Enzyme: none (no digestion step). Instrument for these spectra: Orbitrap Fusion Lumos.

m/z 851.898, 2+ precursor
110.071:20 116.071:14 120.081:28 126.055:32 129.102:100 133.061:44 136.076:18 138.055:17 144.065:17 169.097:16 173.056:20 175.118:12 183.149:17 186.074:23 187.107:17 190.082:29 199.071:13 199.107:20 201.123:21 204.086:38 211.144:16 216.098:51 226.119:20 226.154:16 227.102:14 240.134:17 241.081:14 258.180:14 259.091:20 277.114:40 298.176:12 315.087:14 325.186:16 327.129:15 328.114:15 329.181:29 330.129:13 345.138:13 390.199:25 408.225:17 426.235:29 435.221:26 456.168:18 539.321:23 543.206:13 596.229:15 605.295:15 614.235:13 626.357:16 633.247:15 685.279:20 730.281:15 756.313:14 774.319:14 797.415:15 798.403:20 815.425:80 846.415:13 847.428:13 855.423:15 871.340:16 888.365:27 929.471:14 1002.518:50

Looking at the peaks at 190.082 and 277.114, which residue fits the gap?
Between the peaks lies a gap of 87.032, matching serine (S), for which the residue mass is 87.032.

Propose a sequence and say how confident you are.
EESQSAAANPLSQLSGN (confidence 99%)

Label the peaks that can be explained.
133.061 (y1); 190.082 (y2); 277.114 (y3); 390.199 (y4); 605.295 (y6); 815.425 (y8); 929.471 (y9); 259.091 (b2); 774.319 (b8); 888.365 (b9); 173.056 (y2-NH3); 797.415 (y8-H2O); 798.403 (y8-NH3); 241.081 (b2-H2O); 328.114 (b3-H2O); 456.168 (b4-H2O); 543.206 (b5-H2O); 614.235 (b6-H2O); 685.279 (b7-H2O); 756.313 (b8-H2O); 871.340 (b9-NH3); 298.176 (int PLS); 325.186 (int NPL); 327.129 (int ESQ-H2O); 329.181 (int LSQ); 345.138 (int ESQ); 426.235 (int PLSQ); 539.321 (int PLSQL)

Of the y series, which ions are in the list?
y1, y2, y3, y4, y6, y8 and y9.

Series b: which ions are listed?
b2, b8 and b9.

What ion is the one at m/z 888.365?
m/z 888.365 is labelled b9, which refers to the first 9 residues (EESQSAAAN), charge 1+.